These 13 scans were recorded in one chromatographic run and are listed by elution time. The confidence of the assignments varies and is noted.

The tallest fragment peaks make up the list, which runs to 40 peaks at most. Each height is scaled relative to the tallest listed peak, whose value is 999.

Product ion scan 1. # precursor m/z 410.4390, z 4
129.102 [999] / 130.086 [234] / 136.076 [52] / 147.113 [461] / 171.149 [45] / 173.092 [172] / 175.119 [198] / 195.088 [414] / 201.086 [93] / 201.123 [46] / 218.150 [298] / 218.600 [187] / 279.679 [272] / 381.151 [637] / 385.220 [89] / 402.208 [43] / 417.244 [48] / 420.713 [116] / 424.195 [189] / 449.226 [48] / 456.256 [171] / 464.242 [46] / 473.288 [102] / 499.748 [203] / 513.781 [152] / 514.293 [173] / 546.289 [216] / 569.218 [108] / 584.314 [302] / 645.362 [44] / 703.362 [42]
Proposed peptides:
- GHADMGATGHEQDIAK with an M+1 precursor (prob. 99%)
Calculated mass: 1636.7264 Da | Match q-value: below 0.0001 | Source protein: dihydrouracil dehydrogenase (NAD(+)) (pydX, Q88FQ1) | Residues: 308-323
Peaks accounted for: 129.102: y1-H2O, 130.086: y1-NH3, 147.113: y1, 173.092: AT internal, 195.088: b2, 201.123: y2-NH3, 218.150: y2, 381.151: b4, 420.713: y7++, 449.226: y8++, 499.748: y9++, 569.218: b6, 703.362: y6

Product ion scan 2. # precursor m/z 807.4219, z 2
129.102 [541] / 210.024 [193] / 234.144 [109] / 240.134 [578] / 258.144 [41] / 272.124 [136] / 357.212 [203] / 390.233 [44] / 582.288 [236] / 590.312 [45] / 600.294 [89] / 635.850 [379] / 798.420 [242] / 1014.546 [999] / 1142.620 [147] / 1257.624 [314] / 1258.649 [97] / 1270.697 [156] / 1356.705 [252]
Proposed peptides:
- EKVDGAPQ(deam)VVAEGVSK (prob. 85%)
- other (prob. 15%)
Calculated mass: 1612.8308 Da | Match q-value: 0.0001 | Source protein: Large ribosomal subunit protein bL12 (rplL, P0A157) | Residues: 86-101
Peaks accounted for: 129.102: y1-H2O, 234.144: y2, 240.134: b2-H2O, 258.144: b2, 272.124: VDG internal, 357.212: b3, 390.233: y4, 582.288: b6-H2O, 590.312: y6, 600.294: b6, 798.420: precursor-H2O++, 1014.546: y10, 1257.624: y13, 1356.705: y14

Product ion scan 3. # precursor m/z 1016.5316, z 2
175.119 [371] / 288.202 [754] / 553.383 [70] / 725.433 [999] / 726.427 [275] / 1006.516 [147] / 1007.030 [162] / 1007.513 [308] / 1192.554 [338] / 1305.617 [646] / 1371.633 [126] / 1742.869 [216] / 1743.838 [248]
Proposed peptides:
- IVALRGDLPSGMGMASGELR with an M+2 precursor (prob. 90%)
Calculated mass: 2029.0449 Da | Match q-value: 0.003 | Source protein: Methylenetetrahydrofolate reductase (metF, Q88D51) | Residues: 110-129
Peaks accounted for: 175.119: y1, 288.202: y2, 553.383: b5, 725.433: b7, 1006.516: precursor-H2O++, 1007.030: precursor-NH3++, 1192.554: y12, 1305.617: y13, 1742.869: b18

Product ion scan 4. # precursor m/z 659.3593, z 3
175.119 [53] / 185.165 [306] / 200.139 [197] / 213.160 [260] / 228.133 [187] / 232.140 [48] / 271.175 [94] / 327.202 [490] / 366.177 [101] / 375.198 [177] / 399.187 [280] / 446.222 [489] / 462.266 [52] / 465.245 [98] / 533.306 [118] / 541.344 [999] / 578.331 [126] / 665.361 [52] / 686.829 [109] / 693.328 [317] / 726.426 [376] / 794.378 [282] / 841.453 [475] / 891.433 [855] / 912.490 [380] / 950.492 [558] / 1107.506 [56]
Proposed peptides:
- EHVVLSLGDIADGQPVLGR with an M+1 precursor (prob. 99%)
Calculated mass: 1974.0534 Da | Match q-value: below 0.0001 | Source protein: GTP cyclohydrolase-2 (ribA, Q88QH1) | Residues: 31-49
Peaks accounted for: 175.119: y1, 185.165: VL-CO internal, 213.160: VL internal, 232.140: y2, 271.175: y5++, 366.177: b3, 465.245: b4, 541.344: y5, 578.331: b5, 665.361: b6, 726.426: y7, 841.453: y8, 912.490: y9, 950.492: b9

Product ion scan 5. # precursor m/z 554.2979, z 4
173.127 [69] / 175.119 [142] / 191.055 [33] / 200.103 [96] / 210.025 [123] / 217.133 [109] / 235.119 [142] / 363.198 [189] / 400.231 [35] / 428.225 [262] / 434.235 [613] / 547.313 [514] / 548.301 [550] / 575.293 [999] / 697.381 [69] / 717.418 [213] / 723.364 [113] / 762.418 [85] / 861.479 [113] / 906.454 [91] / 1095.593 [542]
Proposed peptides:
- RDGVFPFGAAVPHVDYLPVR with an M+2 precursor (prob. 90%)
Calculated mass: 2211.1589 Da | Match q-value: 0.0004 | Source protein: Transcriptional regulator, GntR family (PP_4197, Q88FA1) | Residues: 156-175
Peaks accounted for: 175.119: y1, 200.103: GAA internal, 235.119: PH internal, 400.231: a4, 428.225: b4, 548.301: y9++, 575.293: b5, 697.381: y13++, 762.418: y6, 861.479: y7, 1095.593: y9

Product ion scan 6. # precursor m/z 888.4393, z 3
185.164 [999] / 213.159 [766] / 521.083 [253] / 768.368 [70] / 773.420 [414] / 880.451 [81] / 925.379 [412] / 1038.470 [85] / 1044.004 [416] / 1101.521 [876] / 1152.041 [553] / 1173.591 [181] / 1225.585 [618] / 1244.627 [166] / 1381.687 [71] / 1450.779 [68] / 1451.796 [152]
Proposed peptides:
- IVFTN(deam)GC(cam)FDILHAGHVTYLEQAR with an M+1 precursor (prob. 90%)
Calculated mass: 2661.3010 Da | Source protein: Bifunctional protein HldE (hldE, Q88D93) | Residues: 341-363
Peaks accounted for: 185.164: a2, 213.159: b2, 768.368: y20+++, 880.451: y7, 1044.004: y18++, 1101.521: y19++, 1152.041: y20++, 1173.591: y10, 1225.585: y21++, 1244.627: y11, 1381.687: y12

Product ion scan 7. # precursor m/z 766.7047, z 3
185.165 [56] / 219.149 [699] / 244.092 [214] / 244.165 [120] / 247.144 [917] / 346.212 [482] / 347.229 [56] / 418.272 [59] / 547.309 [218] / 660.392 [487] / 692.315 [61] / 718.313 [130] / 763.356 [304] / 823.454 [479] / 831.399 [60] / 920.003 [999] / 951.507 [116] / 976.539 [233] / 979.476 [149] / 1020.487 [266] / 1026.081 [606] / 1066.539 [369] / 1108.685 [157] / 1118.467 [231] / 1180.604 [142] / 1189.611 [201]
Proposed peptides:
- SDC(cam)QKVLDGDLDQYLEASLK with an M+1 precursor (prob. 99%)
Calculated mass: 2296.0893 Da | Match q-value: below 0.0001 | Source protein: Peptide chain release factor 2 (prfB, A0A140FW22) | Residues: 342-361
Peaks accounted for: 347.229: y3, 418.272: y4, 547.309: y5, 660.392: y6, 718.313: b6, 823.454: y7, 831.399: b7, 951.507: y8, 1066.539: y9, 1118.467: b10

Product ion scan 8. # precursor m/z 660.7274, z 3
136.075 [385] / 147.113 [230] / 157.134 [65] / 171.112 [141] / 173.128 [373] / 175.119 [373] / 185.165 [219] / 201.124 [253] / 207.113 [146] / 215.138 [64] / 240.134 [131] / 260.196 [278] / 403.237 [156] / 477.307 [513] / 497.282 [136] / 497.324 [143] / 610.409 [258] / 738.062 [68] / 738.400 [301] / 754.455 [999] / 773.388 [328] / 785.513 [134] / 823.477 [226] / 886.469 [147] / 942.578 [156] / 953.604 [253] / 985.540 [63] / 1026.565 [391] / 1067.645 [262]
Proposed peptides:
- RGLVAIGSSAGGPAALEVLLK with an M+1 precursor (prob. 90%)
Calculated mass: 1978.1575 Da | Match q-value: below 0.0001 | Source protein: Protein-glutamate methylesterase/protein-glutamine glutaminase of group 3 operon (cheB3, Q88MS5) | Residues: 152-172
Peaks accounted for: 147.113: y1, 171.112: GL internal, 240.134: PAA internal, 260.196: y2, 477.307: y9++, 497.324: b5, 610.409: b6, 754.455: b8, 785.513: y7, 823.477: b9-H2O, 953.604: y9, 1026.565: b12, 1067.645: y11

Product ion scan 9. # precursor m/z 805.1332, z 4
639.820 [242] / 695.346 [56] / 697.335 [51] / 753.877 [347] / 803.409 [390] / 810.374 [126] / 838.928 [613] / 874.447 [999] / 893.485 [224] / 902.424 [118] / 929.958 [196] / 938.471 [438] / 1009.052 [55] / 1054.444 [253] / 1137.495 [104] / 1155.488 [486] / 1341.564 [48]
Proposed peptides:
- RDFYIDEDTWQAAVIDQYDGRGQLWR with an M+1 precursor (prob. 90%)
Calculated mass: 3215.5061 Da | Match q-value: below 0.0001 | Source protein: DUF1329 domain-containing protein (PP_0766, Q88PT2) | Residues: 364-389
Peaks accounted for: 639.820: y10++, 695.346: b5, 697.335: y11++, 753.877: y12++, 803.409: y13++, 810.374: b6, 838.928: y14++, 874.447: y15++, 929.958: y16-NH3++, 938.471: y16++, 1054.444: b8, 1137.495: b9-H2O, 1155.488: b9, 1341.564: b10

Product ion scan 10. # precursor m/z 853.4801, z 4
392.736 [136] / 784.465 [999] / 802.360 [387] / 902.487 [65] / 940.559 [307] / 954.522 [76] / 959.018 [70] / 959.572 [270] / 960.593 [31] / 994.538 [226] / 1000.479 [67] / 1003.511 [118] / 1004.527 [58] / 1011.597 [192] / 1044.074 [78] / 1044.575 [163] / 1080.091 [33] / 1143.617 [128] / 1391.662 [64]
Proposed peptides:
- IVFLHHVLPGPASQSYGLAVAQLAGVPTAVIQR with an M+1 precursor (prob. 85%)
- other (prob. 15%)
Calculated mass: 3408.9034 Da | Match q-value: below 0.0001 | Source protein: DNA mismatch repair protein MutS (mutS, Q88ME7) | Residues: 754-786
Peaks accounted for: 392.736: y7++, 784.465: y7, 902.487: b17++, 940.559: y9, 959.018: b18++, 959.572: b8, 994.538: b19++, 1011.597: y10, 1044.074: b20++, 1044.575: b20++ M+1, 1143.617: b22++

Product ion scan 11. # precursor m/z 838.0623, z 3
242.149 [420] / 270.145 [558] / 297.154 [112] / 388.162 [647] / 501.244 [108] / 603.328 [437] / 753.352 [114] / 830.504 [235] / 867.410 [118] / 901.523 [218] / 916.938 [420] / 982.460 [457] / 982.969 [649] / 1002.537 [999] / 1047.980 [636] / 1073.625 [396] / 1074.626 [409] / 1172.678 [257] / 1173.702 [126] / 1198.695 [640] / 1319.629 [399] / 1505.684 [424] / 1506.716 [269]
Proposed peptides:
- SSIQMMVEVWSDDPLSSEWRK with an M+2 precursor (prob. 90%)
Calculated mass: 2509.1617 Da | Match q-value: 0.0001 | Source protein: Long-chain acyl-CoA thioester hydrolase (PP_5331, Q88C52) | Residues: 89-109
Peaks accounted for: 242.149: IQ internal, 270.145: b3-H2O, 753.352: y12++, 867.410: y14++, 916.938: y15++, 982.460: y16++, 982.969: y16++ M+1, 1002.537: y8, 1047.980: y17++, 1319.629: y11, 1505.684: y12

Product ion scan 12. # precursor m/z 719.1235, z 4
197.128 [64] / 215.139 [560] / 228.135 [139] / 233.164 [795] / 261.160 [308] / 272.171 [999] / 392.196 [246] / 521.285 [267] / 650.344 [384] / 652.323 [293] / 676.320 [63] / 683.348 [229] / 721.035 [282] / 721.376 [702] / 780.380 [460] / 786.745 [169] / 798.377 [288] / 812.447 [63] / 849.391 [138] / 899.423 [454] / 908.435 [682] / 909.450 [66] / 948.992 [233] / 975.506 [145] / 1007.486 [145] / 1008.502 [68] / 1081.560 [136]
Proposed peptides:
- FLTLANADKLGTPVYMQVQQMFAQR with an M+3 precursor (prob. 80%)
- FLTLAN(deam)ADKLGTPVYMQVQQMFAQR with an M+2 precursor (prob. 10%)
Source protein: DUF2059 domain-containing protein (PP_1756, Q88M19) | Residues: 34-58
Peaks accounted for, taking the likeliest candidate: 233.164: a2, 261.160: b2, 521.285: y4, 652.323: y5, 780.380: y6, 908.435: y7, 948.992: y16++

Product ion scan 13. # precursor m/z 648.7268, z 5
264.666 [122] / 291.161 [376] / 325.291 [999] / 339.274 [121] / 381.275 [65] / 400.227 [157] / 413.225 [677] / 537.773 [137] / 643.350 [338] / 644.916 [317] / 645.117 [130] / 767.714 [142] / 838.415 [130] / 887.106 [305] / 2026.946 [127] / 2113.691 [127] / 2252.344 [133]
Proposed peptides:
- RAGQPAAEGVHWSSKGEGEFEVATIDKPQR with an M+2 precursor (prob. 80%)
- other (prob. 20%)
Peaks accounted for: 264.666: y4++, 291.161: b6++, 400.227: y3, 413.225: b4, 537.773: b11++, 643.350: y5, 644.916: precursor-NH3^5, 645.117: precursor-NH3^5 M+1, 767.714: y20+++, 838.415: b9

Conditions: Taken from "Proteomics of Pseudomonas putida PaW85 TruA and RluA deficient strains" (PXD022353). Source species: Pseudomonas putida KT2440. The study asks how loss of the tRNA pseudouridine synthases TruA or RluA changes the proteome of Pseudomonas putida, in relation to an elevated mutation frequency. Wild-type, truA deletion and rluA deletion strains were grown in three independent cultures each to mid-log phase and compared by label-free whole-cell proteomics. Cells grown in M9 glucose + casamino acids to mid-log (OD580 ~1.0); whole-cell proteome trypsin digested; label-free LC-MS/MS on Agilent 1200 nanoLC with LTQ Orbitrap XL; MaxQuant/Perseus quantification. Recorded for this sample: strain: PaW85 (KT2440 isogenic); material: whole cells; genotype: truA deletion; medium: M9 glucose + casamino acids; time: mid-log phase. Digestion of the proteins employed trypsin. The instrument in this experiment was LTQ Orbitrap XL.